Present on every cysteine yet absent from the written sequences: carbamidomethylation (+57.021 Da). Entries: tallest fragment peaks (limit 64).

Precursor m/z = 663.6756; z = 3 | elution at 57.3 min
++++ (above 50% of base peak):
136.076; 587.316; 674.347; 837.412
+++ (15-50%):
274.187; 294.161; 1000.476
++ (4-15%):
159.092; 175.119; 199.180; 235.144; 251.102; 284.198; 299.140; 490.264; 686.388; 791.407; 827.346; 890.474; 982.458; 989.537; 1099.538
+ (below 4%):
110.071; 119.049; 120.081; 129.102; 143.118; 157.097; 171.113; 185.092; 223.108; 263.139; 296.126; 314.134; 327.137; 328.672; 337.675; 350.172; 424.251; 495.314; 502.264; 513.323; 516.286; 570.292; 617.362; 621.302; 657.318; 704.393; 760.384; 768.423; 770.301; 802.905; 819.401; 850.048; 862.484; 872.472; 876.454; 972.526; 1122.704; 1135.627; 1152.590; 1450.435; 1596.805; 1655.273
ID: LGLAWSYVVYYSPSEVR
Reliability: very high
Molecular formula: C95H137N21O26
Precursor mass error: +0.3 ppm
Intensity explained: 88%
Bond coverage: 11 of 16
From protein: Serum paraoxonase/arylesterase 1 (PON1, P27169)
Residues: 198-214
Organism: Homo sapiens
Ions assigned:
  136.076 Y immonium
  143.118 a2
  157.097 int. SP-CO
  159.092 W immonium
  171.113 b2
  175.119 y1
  185.092 int. SP
  223.108 int. SY-CO
  235.144 int. YV-CO
  251.102 int. SY
  263.139 int. YV
  274.187 y2
  284.198 b3
  294.161 y5^2
  296.126 int. PSE-H2O
  299.140 int. YY-CO
  314.134 int. PSE
  327.137 int. YY
  328.672 y6-H2O^2
  337.675 y6^2
  350.172 int. SYV
  490.264 y4
  570.292 y5-NH3
  587.316 y5
  657.318 y6-NH3
  674.347 y6
  791.407 b7
  819.401 y7-H2O
  837.412 y7
  862.484 a8
  872.472 b8-H2O
  890.474 b8
  982.458 y8-H2O
  989.537 b9
  1000.476 y8
  1099.538 y9
  1152.590 b10

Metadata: The sample derives from Homo sapiens. Fragmentation used: HCD.